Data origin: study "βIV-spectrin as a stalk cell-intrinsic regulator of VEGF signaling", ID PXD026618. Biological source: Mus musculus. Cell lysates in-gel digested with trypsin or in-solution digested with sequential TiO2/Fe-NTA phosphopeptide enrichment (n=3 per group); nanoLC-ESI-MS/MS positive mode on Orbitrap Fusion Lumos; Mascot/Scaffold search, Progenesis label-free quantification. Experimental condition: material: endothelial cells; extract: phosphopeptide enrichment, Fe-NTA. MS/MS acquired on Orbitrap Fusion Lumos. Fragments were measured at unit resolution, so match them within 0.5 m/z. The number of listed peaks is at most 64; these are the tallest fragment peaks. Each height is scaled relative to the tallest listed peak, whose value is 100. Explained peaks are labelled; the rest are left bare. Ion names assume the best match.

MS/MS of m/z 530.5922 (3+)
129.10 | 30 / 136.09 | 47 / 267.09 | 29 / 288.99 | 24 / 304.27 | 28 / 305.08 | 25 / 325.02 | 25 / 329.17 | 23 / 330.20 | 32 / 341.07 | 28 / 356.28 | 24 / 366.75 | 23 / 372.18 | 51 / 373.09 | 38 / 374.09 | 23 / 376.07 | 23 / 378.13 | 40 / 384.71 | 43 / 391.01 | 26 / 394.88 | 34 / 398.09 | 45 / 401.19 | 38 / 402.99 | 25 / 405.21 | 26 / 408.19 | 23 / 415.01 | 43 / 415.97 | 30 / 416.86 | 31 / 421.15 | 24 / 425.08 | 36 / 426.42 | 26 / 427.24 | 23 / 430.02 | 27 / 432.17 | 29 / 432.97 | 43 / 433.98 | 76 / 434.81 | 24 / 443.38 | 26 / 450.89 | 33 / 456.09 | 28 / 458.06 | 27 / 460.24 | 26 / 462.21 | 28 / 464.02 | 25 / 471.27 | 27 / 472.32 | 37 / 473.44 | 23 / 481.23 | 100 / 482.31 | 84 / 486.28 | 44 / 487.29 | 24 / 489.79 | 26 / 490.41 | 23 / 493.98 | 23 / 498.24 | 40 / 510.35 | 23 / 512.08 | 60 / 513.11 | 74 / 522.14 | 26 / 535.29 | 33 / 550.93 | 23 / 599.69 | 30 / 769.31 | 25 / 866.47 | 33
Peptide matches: no reliable match
Measured neutral mass: 1588.755 Da